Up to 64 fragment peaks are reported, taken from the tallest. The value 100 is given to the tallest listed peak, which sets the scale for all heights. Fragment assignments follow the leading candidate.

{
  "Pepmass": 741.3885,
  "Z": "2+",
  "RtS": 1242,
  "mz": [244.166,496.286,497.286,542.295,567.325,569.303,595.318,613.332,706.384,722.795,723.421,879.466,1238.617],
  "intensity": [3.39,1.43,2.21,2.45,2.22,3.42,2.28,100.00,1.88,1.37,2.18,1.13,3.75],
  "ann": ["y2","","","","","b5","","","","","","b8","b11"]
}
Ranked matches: {"SRPIDPNVPFDPK": 0.90}
Chemical formula: C67H104N18O20
Theoretical neutral mass: 1480.7674 Da
Mass error: -3.4 ppm
Share of listed intensity explained: 9%
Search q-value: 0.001
Protein: NADPH:adrenodoxin oxidoreductase, mitochondrial (FDXR, A0A8U0MNH4)

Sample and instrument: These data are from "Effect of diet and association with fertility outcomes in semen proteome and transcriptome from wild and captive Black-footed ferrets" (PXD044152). Taxon: Mustela nigripes. Semen from wild and captive black-footed ferrets kept on different diets (wild prairie dog diet, control horsemeat diet, vitamin E supplemented diet, carcass diet) was profiled by proteomics and transcriptomics to explore links between diet, captivity and fertility. For proteomics, semen from animals of the same diet group was pooled because protein amounts were small. Experimental condition: material: semen (pooled by diet group); method: C18 nanoLC 60 min, Orbitrap Exploris 480, data-dependent acquisition. Enzyme used for proteolysis: trypsin.